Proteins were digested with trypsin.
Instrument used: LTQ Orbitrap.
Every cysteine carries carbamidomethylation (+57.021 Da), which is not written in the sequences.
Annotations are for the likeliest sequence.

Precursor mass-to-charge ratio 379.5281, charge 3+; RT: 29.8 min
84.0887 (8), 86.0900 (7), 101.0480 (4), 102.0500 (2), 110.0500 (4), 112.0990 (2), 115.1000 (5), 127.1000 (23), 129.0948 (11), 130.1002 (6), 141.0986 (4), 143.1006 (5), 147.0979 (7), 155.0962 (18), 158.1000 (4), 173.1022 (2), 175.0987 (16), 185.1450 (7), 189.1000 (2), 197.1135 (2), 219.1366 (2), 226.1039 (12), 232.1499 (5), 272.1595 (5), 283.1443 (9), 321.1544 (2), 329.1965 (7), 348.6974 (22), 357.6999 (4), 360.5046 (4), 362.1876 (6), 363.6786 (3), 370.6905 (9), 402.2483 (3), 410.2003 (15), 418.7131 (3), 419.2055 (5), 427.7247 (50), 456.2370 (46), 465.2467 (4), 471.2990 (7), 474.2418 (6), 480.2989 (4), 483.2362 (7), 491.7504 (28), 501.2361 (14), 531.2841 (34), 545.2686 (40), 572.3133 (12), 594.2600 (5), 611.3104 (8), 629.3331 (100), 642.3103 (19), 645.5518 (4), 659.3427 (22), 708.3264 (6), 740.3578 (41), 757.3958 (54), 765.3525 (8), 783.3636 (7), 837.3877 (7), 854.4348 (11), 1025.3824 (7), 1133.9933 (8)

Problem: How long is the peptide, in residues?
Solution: 12 amino acid residues.

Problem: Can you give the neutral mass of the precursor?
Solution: Using (m/z − 1.00728) × 3, the mass is 1135.562 Da.

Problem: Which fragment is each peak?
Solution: y6 (629.3331); y7 (757.3958); y8(2+) (427.7247); y9(2+) (456.2370); y7-NH3 (740.3578); y11-H2O(2+) (531.2841); y10(2+) (491.7504); y5 (572.3133); y8 (854.4348); b4 (283.1443); y7-NH3(2+) (370.6905); y10-NH3(2+) (483.2362); b5-H2O (362.1876)

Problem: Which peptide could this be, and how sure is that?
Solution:
1. GPAGPQGPRGDK, 0.95

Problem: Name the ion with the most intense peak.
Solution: The m/z 629.3331 peak is y6, meaning the last 6 residues (GPRGDK), charge 1+.

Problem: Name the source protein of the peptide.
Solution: Collagen alpha-1(I) chain (COL1A1, P02452), residues 1085 to 1096.